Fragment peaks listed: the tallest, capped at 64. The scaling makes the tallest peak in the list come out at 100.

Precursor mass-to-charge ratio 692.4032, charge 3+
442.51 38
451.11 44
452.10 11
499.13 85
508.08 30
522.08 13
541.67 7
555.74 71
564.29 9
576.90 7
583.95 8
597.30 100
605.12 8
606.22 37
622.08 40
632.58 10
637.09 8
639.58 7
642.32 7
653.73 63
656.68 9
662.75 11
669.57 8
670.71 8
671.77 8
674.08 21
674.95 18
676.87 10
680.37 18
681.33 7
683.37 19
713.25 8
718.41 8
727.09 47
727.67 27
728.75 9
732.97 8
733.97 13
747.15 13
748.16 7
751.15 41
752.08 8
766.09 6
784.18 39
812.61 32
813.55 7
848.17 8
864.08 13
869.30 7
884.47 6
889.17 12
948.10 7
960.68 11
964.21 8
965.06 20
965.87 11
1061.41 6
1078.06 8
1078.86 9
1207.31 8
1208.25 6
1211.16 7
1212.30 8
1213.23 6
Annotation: 451.11 = y1 | 508.08 = y2 | 622.08 = y3 | 751.15 = y4 | 747.15 = b4 | 442.51 = b5++ | 499.13 = b6++ | 555.74 = b7++ | 606.22 = b8++ | 662.75 = b9++ | 727.09 = b10++ | 784.18 = b11++ | 812.61 = b12++ | 605.12 = y3-NH3 | 1061.41 = y7-NH3 | 597.30 = b8-H2O++ | 653.73 = b9-H2O++ | 718.41 = b10-H2O++ | 452.10 = y1 M+1 | 748.16 = b4 M+1 | 752.08 = y4 M+1
Top hit: (+304.21)-EELAHLITIENGK(+304.21)
Confidence: confident, 99%
Modified residues: a TMTpro tag on the N-terminus and a TMTpro tag on K13
Elemental formula: C80[13C]14H157N19[15N]4O28
Calculated monoisotopic mass: 2074.1920 Da
Mass error: -2.0 ppm
Explained intensity: 63%
Bonds covered: 9 of 12
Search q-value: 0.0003
Observed mass: 2074.188 Da

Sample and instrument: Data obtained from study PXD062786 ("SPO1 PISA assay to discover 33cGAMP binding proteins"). Species: Bacillus phage SPO1. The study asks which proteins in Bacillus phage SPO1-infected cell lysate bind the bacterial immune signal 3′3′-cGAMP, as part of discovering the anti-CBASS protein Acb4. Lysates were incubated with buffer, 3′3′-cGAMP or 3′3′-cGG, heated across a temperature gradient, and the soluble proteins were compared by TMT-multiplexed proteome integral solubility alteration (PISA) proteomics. The sample: material: phage-infected cell lysate; extract: soluble protein after heat treatment (PISA); multiplexed conditions: buffer control, 3′3′-cGAMP 200 µM, 3′3′-cGG 200 µM; heat gradient 48–58 °C. Digestion: trypsin. Instrument used: Orbitrap Eclipse. Fragmentation used: CID. Fragment m/z values are accurate only to about 0.5.